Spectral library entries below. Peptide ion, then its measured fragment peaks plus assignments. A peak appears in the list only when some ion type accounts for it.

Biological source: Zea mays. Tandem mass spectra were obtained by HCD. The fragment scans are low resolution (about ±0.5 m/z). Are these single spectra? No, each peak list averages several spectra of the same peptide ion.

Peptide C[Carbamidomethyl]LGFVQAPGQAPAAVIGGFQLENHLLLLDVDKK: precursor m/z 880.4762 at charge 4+
[246.19, 23] [a2]  [274.18, 10] [b2]  [275.26, 29] [y2]  [331.23, 17] [b3]  [390.30, 11] [y3]
[450.33, 9] [a4]  [478.32, 14] [b4]  [489.38, 17] [y4]  [577.41, 13] [b5]  [604.45, 20] [y5]
[684.87, 8] [y18³⁺ or b14²⁺]  [705.46, 13] [b6]  [717.55, 13] [y6]  [776.51, 39] [b7]  [777.48, 15] [b7 M+1]
[797.85, 17] [y22³⁺]  [830.68, 16] [y7]  [915.59, 21] [y26³⁺]  [941.89, 26] [y16²⁺]  [943.66, 14] [y8]
[970.35, 100] [y17²⁺]  [1026.93, 80] [y18²⁺]  [1056.71, 10] [y9]  [1058.72, 18] [b10]  [1059.64, 9] [b10 M+1]
[1076.46, 30] [y19²⁺]  [1111.93, 32] [y20²⁺]  [1129.61, 34] [b11]  [1130.62, 22] [b11 M+1]  [1147.49, 13] [y21²⁺]
[1196.04, 89] [y22²⁺]  [1231.54, 15] [y23²⁺]  [1307.80, 8] [y11]  [1372.63, 12] [y26²⁺]
Assignment confidence: 99%

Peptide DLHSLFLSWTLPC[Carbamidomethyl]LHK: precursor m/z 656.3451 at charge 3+
[147.09, 7] [y1]  [159.03, 62] [imm W]  [201.09, 9] [a2]  [284.10, 23] [y2]  [348.10, 10] [b3-H2O]
[539.30, 4] [y4-H2O]  [557.27, 10] [y4]  [566.23, 18] [b5]  [654.28, 100] [y5]  [713.35, 34] [b6]
[714.32, 15] [b6 M+1]  [767.38, 21] [y6]  [826.36, 22] [b7]  [827.38, 10] [b7 M+1]  [868.43, 27] [y7]
[869.42, 13] [y7 M+1]  [895.47, 15] [b8-H2O]  [913.46, 16] [b8]  [1054.47, 13] [y8]  [1182.56, 8] [b10-H2O]
Assignment confidence: 99%

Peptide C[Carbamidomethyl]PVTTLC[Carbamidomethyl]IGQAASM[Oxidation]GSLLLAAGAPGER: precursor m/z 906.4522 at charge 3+
[458.20, 100] [y4 or b4]  [529.25, 33] [y5]  [586.28, 98] [y6]  [587.28, 36] [y6 M+1]  [601.40, 57] [b11²⁺]
[657.29, 83] [y7]  [658.30, 29] [y7 M+1]  [672.32, 26] [b6]  [728.33, 98] [y8]  [729.34, 35] [y8 M+1]
[832.36, 22] [b7]  [833.31, 12] [b7 M+1]  [841.47, 79] [y9]  [842.44, 35] [y9 M+1]  [945.41, 30] [b8]
[954.51, 54] [y10]  [955.50, 24] [y10 M+1]  [1002.47, 12] [b9]  [1067.57, 17] [y11]  [1130.51, 19] [b10 or y23²⁺]
[1201.54, 19] [b11]  [1202.57, 11] [b11 M+1]  [1211.69, 25] [y13]  [1212.65, 13] [y13 M+1]  [1272.57, 29] [b12]
[1273.61, 17] [b12 M+1]
Assignment confidence: 99%

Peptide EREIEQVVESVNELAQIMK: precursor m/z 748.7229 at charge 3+
[147.12, 18] [y1]  [258.17, 8] [a2]  [278.16, 19] [y2]  [391.35, 16] [y3]  [393.26, 12] [b6²⁺]
[492.37, 13] [b8²⁺]  [502.39, 10] [y4-NH3]  [519.43, 16] [y4]  [528.42, 8] [b4]  [590.45, 30] [y5]
[591.48, 13] [y5 M+1]  [657.48, 26] [b5]  [703.55, 24] [y6]  [704.59, 8] [y6 M+1]  [757.51, 8] [a6]
[767.41, 9] [b6-H2O]  [771.58, 16] [b13²⁺]  [785.45, 71] [b6]  [786.49, 27] [b6 M+1]  [832.56, 16] [y7]
[856.56, 32] [a7]  [866.60, 9] [b7-H2O]  [884.52, 100] [b7]  [885.53, 28] [b7 M+1]  [946.60, 57] [y8]
[947.60, 19] [y8 M+1]  [955.59, 11] [a8]  [983.55, 38] [b8]  [984.60, 21] [b8 M+1]  [1045.58, 14] [y9]
[1112.66, 20] [b9]  [1132.67, 21] [y10]  [1133.66, 9] [y10 M+1]  [1199.71, 12] [b10]  [1261.71, 26] [y11]
[1262.78, 11] [y11 M+1]  [1298.76, 9] [b11]  [1360.75, 9] [y12]
Assignment confidence: 99%